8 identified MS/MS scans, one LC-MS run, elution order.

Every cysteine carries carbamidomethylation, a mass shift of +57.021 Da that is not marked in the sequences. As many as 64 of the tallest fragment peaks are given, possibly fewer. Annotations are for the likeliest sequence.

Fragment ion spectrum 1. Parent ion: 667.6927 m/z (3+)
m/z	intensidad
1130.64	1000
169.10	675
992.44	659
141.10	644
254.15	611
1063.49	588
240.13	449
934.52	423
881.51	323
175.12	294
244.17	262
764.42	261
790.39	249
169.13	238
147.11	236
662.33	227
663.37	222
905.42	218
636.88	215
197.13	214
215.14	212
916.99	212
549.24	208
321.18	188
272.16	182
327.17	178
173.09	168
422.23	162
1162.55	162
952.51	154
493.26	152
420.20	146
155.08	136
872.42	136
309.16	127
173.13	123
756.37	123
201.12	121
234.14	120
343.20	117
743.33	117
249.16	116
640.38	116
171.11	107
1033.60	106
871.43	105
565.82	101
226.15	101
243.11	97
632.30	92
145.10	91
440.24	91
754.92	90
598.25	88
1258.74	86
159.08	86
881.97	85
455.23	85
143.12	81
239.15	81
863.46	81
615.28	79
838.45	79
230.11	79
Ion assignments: [(147.11, "y1"), (234.14, "y2"), (321.18, "y3"), (422.23, "y4"), (493.26, "y5"), (663.37, "y7"), (764.42, "y8"), (934.52, "y10"), (1033.60, "y11"), (1130.64, "y12"), (565.82, "y12(2+)"), (1258.74, "y13"), (916.99, "y19(2+)"), (952.51, "y20(2+)"), (169.10, "b2"), (240.13, "b3"), (327.17, "b4"), (615.28, "b7"), (743.33, "b8"), (871.43, "b9"), (754.92, "b16(2+)"), (309.16, "b4-18"), (598.25, "b7-17"), (141.10, "a2"), (143.12, "internal GL-28"), (145.10, "internal AT-28"), (155.08, "internal AT-18"), (159.08, "internal AS"), (169.13, "internal PV-28"), (171.11, "internal GL"), (173.09, "internal AT"), (197.13, "internal PV"), (215.14, "internal LT"), (226.15, "internal KP"), (230.11, "internal AAS"), (243.11, "internal NQ"), (254.15, "internal PVG"), (272.16, "internal GLT"), (343.20, "internal TGLA")]
Best hit: PAASSSNQKPVGLTGLATSSK
Probability correct: 0.99
Modified residues: none; Calculated monoisotopic mass: 2000.0538 Da; Error: +1.2 ppm; Order not fixed by the main ion series: S5-N7, G12-L13, G15-L16

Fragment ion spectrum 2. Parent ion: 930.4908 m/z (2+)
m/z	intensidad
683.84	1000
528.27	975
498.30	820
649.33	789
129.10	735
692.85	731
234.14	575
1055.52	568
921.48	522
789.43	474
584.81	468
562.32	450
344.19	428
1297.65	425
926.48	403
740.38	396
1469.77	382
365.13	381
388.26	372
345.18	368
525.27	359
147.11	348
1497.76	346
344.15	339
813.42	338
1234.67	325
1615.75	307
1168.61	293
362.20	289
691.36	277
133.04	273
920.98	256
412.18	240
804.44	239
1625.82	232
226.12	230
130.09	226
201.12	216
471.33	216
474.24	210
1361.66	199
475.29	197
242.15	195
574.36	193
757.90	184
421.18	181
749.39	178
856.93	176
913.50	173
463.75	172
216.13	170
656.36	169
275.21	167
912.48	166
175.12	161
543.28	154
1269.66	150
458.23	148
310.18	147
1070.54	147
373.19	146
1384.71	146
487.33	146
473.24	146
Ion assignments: [(147.11, "y1"), (234.14, "y2"), (362.20, "y3"), (475.29, "y4"), (562.32, "y5"), (691.36, "y6"), (804.44, "y7"), (1070.54, "y9"), (1361.66, "y11"), (498.30, "b4"), (789.43, "b6"), (926.48, "b7"), (463.75, "b7(2+)"), (1055.52, "b8"), (528.27, "b8(2+)"), (1168.61, "b9"), (584.81, "b9(2+)"), (1297.65, "b10"), (649.33, "b10(2+)"), (692.85, "b11(2+)"), (1497.76, "b12"), (749.39, "b12(2+)"), (1625.82, "b13"), (813.42, "b13(2+)"), (856.93, "b14(2+)"), (129.10, "y1-18"), (130.09, "y1-17"), (216.13, "y2-18"), (344.19, "y3-18"), (345.18, "y3-17"), (683.84, "b11-18(2+)"), (740.38, "b12-18(2+)"), (1269.66, "a10"), (1469.77, "a12"), (920.98, "prec-18(2+)"), (921.48, "prec-17(2+)"), (201.12, "internal SL"), (242.15, "internal LQ")]
Best hit: LRLDYQHEIESLQSK selected as M+1
Probability correct: 0.99
Modified residues: none; Calculated monoisotopic mass: 1857.9585 Da; Order not fixed by the main ion series: L1-D4, Y5-Q6

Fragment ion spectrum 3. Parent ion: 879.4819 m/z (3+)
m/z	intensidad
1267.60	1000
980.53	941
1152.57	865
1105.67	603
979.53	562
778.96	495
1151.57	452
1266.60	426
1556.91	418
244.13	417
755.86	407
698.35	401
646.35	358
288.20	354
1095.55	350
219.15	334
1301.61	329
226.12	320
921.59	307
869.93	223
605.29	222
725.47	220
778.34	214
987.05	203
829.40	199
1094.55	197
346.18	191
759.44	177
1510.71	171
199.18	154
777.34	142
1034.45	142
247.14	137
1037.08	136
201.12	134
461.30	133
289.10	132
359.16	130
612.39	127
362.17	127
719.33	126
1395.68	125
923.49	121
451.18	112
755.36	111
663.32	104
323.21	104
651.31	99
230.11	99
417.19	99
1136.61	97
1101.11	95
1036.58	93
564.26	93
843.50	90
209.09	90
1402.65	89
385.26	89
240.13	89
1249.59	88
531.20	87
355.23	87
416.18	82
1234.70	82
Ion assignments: [(288.20, "y2"), (385.26, "y3"), (612.39, "y5"), (725.47, "y6"), (921.59, "y8"), (461.30, "y8(2+)"), (1105.67, "y10"), (1234.70, "y11"), (1556.91, "y14"), (778.96, "y14(2+)"), (987.05, "y17(2+)"), (1036.58, "y18(2+)"), (1101.11, "y19(2+)"), (1136.61, "y20(2+)"), (201.12, "b2"), (564.26, "b5"), (346.18, "b3-18"), (323.21, "internal KPP"), (417.19, "internal CQK"), (451.18, "internal SYAE"), (1037.08, "y18(2+) M+1")]
Best hit: LSYAEVCQKPPKEPSPVLVQPLR selected as M+1
Probability correct: 0.99
Modified residues: only the fixed ones; Calculated monoisotopic mass: 2634.4203 Da; Order not fixed by the main ion series: L1-S2, C7-K9, P10-K12, P14-S15, P16-V17, V19-Q20, L22-R23

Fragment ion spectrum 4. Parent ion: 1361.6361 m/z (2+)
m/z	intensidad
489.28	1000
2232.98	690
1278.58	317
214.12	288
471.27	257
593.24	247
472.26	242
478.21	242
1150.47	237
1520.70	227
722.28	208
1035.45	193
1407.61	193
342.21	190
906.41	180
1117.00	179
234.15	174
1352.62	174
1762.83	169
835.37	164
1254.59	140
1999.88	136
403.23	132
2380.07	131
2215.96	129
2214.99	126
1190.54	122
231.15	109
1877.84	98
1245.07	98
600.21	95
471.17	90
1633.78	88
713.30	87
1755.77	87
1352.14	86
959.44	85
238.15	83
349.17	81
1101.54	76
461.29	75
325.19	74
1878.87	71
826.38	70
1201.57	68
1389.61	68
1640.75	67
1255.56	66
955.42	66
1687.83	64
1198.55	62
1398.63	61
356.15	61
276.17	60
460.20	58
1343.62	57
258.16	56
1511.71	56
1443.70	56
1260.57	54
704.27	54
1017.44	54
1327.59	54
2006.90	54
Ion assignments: [(234.15, "y2"), (349.17, "y3"), (478.21, "y4"), (593.24, "y5"), (722.28, "y6"), (835.37, "y7"), (906.41, "y8"), (1035.45, "y9"), (1150.47, "y10"), (1278.58, "y11"), (1407.61, "y12"), (1520.70, "y13"), (1633.78, "y14"), (1762.83, "y15"), (1877.84, "y16"), (2006.90, "y17"), (2232.98, "y19"), (1117.00, "y19(2+)"), (2380.07, "y20"), (1190.54, "y20(2+)"), (1254.59, "y21(2+)"), (214.12, "b2"), (342.21, "b3"), (489.28, "b4"), (959.44, "b8"), (1201.57, "b10"), (1443.70, "b12"), (460.20, "y4-18"), (704.27, "y6-18"), (1017.44, "y9-18"), (1260.57, "y11-18"), (1389.61, "y12-18"), (2214.99, "y19-18"), (2215.96, "y19-17"), (325.19, "b3-17"), (471.27, "b4-18"), (472.26, "b4-17"), (461.29, "a4"), (1352.14, "prec-18(2+)"), (1352.62, "prec-17(2+)"), (276.17, "internal KF"), (356.15, "internal PEE"), (471.17, "internal PEED"), (600.21, "internal PEEDE"), (713.30, "internal PEEDEI")]
Best hit: NVKFPEEDEILEKDEALEDEDSK selected as M+1
Probability correct: 0.99
Modified residues: none; Calculated monoisotopic mass: 2720.2552 Da; Order not fixed by the main ion series: N1-V2, P5-E6, S22-K23

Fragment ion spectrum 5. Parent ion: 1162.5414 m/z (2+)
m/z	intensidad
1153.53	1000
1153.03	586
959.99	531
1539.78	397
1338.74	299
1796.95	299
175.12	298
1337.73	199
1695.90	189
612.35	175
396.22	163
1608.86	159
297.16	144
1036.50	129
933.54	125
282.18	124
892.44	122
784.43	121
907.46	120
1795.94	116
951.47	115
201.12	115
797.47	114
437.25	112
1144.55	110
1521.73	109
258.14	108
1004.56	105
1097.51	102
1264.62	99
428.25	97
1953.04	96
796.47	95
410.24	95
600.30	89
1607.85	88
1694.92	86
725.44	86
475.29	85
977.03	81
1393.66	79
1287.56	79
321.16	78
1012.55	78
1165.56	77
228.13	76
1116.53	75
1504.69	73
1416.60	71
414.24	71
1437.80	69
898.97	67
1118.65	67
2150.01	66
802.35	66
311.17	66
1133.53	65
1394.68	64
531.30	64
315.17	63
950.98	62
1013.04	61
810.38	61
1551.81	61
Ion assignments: [(175.12, "y1"), (437.25, "y3"), (907.46, "y7"), (1036.50, "y8"), (1165.56, "y9"), (1264.62, "y10"), (1393.66, "y11"), (1521.73, "y12"), (959.99, "y15(2+)"), (1097.51, "y17(2+)"), (802.35, "b6"), (1287.56, "b10"), (1416.60, "b11"), (321.16, "y2-17"), (1504.69, "y12-17"), (950.98, "y15-18(2+)"), (951.47, "y15-17(2+)"), (1153.03, "prec-18(2+)"), (1153.53, "prec-17(2+)"), (228.13, "internal NL")]
Best hit: ECDQLRQEVEENLNEVYR selected as M+1
Probability correct: 0.99
Modified residues: only the fixed ones; Calculated monoisotopic mass: 2322.0546 Da; Order not fixed by the main ion series: C2-D3, Q4-R6, N12-E15, V16-Y17

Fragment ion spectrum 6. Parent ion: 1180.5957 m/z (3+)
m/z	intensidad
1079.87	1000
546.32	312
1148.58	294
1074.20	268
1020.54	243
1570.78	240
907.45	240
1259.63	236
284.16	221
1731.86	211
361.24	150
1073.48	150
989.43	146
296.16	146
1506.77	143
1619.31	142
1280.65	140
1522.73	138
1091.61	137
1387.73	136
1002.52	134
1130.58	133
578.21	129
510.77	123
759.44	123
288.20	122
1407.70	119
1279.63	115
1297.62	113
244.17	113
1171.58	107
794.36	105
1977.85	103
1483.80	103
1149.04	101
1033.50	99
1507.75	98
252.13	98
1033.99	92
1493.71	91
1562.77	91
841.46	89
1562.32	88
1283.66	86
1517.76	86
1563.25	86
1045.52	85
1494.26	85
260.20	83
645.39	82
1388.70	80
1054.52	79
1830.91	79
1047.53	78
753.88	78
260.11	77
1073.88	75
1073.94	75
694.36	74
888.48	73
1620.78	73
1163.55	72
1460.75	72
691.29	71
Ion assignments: [(260.20, "y2"), (361.24, "y3"), (546.32, "y5"), (645.39, "y6"), (759.44, "y7"), (888.48, "y8"), (1002.52, "y9"), (1130.58, "y10"), (1259.63, "y11"), (1387.73, "y12"), (694.36, "y12(2+)"), (1731.86, "y15"), (1830.91, "y16"), (1045.52, "y18(2+)"), (1570.78, "y28(2+)"), (1619.31, "y29(2+)"), (1079.87, "y29(3+)"), (907.45, "y16-17(2+)"), (284.16, "b3-18"), (252.13, "internal PPG")]
Best hit: TSLPPGPSTQELLQMQVSQEKEQNENVGQTLK selected as M+1
Probability correct: 0.90
Modified residues: none; Calculated monoisotopic mass: 3537.7621 Da; Order not fixed by the main ion series: T1-L3, P5-Q14, M15-Q16, S18-E20, G28-Q29, L31-K32

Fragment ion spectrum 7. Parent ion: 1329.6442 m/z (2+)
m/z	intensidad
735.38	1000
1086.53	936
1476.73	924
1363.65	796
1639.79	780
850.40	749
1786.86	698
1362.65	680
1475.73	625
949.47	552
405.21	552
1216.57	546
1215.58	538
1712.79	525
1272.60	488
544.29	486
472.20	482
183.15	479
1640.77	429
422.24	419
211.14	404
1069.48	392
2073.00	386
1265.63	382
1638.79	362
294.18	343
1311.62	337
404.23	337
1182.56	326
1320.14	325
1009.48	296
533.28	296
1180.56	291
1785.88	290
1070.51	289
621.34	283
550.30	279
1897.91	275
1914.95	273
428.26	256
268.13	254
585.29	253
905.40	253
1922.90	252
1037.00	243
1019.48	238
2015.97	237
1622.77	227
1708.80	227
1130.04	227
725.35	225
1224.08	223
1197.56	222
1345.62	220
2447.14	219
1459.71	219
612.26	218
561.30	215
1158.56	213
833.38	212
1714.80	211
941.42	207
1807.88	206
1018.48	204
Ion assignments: [(294.18, "y2"), (422.24, "y3"), (550.30, "y4"), (621.34, "y5"), (735.38, "y6"), (850.40, "y7"), (949.47, "y8"), (1086.53, "y9"), (1215.58, "y10"), (1362.65, "y11"), (1475.73, "y12"), (1638.79, "y13"), (1785.88, "y14"), (1914.95, "y15"), (2015.97, "y16"), (2073.00, "y17"), (1037.00, "y17(2+)"), (1130.04, "y19(2+)"), (1180.56, "y20(2+)"), (2447.14, "y21"), (1224.08, "y21(2+)"), (1272.60, "y22(2+)"), (211.14, "b2"), (585.29, "b6"), (1019.48, "b10"), (1708.80, "b15"), (1807.88, "b16"), (1922.90, "b17"), (1182.56, "b21(2+)"), (404.23, "y3-18"), (405.21, "y3-17"), (533.28, "y4-17"), (833.38, "y7-17"), (1197.56, "y10-18"), (1345.62, "y11-17"), (1897.91, "y15-17"), (725.35, "b8-18"), (183.15, "a2"), (1320.14, "prec-18(2+)"), (1216.57, "y10 M+1"), (1363.65, "y11 M+1"), (1476.73, "y12 M+1"), (1639.79, "y13 M+1")]
Best hit: LPSTGEGTQ[+0.9840]FYLFEHVDNAQQFK selected as M+1
Probability correct: 0.90
Modified residues: deamidation on Q9; Calculated monoisotopic mass: 2656.2445 Da; Order not fixed by the main ion series: G5-E6, F22-K23

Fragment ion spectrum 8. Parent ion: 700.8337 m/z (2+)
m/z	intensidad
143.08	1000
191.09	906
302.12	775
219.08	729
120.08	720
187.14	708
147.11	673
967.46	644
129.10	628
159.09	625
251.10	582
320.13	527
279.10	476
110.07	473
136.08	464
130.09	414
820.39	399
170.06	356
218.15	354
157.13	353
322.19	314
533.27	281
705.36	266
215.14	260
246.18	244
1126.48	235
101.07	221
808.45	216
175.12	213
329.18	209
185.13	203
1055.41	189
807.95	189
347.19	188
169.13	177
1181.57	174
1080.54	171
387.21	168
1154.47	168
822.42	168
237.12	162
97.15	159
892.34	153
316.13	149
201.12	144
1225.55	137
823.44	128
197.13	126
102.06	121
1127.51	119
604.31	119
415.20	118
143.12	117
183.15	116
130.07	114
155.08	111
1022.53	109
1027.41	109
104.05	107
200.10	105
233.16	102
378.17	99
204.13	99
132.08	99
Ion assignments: [(147.11, "y1"), (218.15, "y2"), (347.19, "y3"), (533.27, "y4"), (604.31, "y5"), (705.36, "y6"), (820.39, "y7"), (967.46, "y8"), (1080.54, "y9"), (219.08, "b2"), (320.13, "b3"), (129.10, "y1-18"), (130.09, "y1-17"), (201.12, "y2-17"), (329.18, "y3-18"), (302.12, "b3-18"), (415.20, "b4-18"), (191.09, "a2"), (187.14, "internal TL-28"), (197.13, "internal TL-18"), (215.14, "internal TL"), (316.13, "internal WE"), (102.06, "imm E"), (104.05, "imm M"), (120.08, "imm F"), (159.09, "imm W")]
Best hit: SMTLFDTAWEAK selected as M+1
Probability correct: 0.99
Modified residues: none; Calculated monoisotopic mass: 1398.6490 Da; Order not fixed by the main ion series: S1-M2

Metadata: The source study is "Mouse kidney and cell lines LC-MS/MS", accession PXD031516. The biological material was derived from Mus musculus. The study characterises ZNG1 (a COG0523 GTPase) as a zinc metallochaperone that activates the zinc metalloprotease METAP1 and regulates cellular zinc homeostasis. Mouse tissues from wild-type and Zng1 knockout mice, some fed a low-zinc diet, were analysed by shotgun and targeted or data-independent proteomics. Only a single wild-type run is deposited here. Conditions of this sample: genotype: wild type. Proteins were cut into peptides with trypsin. Fragmentation mode: HCD.